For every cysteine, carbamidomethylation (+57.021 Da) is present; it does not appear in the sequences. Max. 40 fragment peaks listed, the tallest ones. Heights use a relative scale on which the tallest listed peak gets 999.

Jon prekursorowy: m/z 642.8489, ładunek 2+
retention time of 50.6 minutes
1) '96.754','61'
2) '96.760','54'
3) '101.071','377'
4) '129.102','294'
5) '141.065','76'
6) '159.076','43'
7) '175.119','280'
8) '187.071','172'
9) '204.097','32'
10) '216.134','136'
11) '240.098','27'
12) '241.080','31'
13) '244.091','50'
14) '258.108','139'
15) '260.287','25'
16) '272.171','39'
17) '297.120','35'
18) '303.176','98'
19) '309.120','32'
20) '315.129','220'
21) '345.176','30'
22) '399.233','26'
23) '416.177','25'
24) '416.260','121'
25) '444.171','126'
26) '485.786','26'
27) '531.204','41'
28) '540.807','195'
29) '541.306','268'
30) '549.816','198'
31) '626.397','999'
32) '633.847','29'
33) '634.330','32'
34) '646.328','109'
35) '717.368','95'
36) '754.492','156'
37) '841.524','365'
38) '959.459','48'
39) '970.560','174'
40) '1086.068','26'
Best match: ADQESKPILQR
Estimated probability: 99%
Chemical formula: C54H93N17O19 | Error: -0.1 ppm | Matched intensity: 83% | Order not fixed by the main ion series: A1-D2, P7-I8
Fragment annotation:
101.071	Imm-Q
159.076	a2
175.119	y1
187.071	b2
216.134	int. SK
240.098	int. QE-H2O
244.091	int. DQ
258.108	int. QE
297.120	b3-H2O
303.176	y2
315.129	b3
345.176	int. ESK
399.233	y3-NH3
416.177	a4
416.260	y3
444.171	b4
485.786	y8²⁺
531.204	b5
540.807	y9-H2O²⁺
541.306	y9-NH3²⁺
549.816	y9²⁺
626.397	y5
633.847	prec-H2O²⁺
634.330	prec-NH3²⁺
754.492	y6
841.524	y7
970.560	y8

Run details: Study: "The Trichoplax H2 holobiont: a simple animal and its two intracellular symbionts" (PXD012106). Sample organism: Trichoplax sp. H2. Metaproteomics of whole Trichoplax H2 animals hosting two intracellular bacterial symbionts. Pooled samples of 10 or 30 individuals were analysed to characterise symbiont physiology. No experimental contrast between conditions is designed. Conditions of this sample: material: whole animals. The protease here was trypsin. Fragmentation: HCD; instrument: Q Exactive.